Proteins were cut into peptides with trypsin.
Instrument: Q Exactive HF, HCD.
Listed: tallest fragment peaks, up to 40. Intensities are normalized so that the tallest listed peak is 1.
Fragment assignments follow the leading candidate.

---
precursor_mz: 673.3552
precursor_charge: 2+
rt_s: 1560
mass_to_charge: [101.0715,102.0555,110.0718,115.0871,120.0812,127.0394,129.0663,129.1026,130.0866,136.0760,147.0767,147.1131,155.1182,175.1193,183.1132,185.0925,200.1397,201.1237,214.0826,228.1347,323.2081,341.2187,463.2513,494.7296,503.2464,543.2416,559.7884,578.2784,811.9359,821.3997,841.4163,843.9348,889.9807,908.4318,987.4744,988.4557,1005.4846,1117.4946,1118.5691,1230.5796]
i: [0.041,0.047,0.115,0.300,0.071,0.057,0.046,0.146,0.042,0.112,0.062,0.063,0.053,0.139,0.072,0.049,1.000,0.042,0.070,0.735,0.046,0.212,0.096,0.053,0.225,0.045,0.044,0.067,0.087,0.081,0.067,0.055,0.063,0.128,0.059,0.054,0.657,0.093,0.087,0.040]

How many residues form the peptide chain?
Number of residues: 13.

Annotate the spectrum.
129.10 y1-H2O
130.09 y1-NH3
147.11 y1
185.09 int(PS)
200.14 a2
228.13 b2
323.21 b3-H2O
341.22 b3
463.25 y4
494.73 y10-NH3²⁺
503.25 y10²⁺
543.24 int(PSGSVD)
559.79 y11²⁺
578.28 y5
821.40 y8
908.43 y9
987.47 y10-H2O
988.46 y10-NH3
1005.48 y10
1118.57 y11

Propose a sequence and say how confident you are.
NILPSGSVDNTTK
Chance of being right: 99%
Competing matches: none in contention

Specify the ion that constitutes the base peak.
m/z 200.1397 = a2; the first 2 residues (NI), charge 1+, minus CO.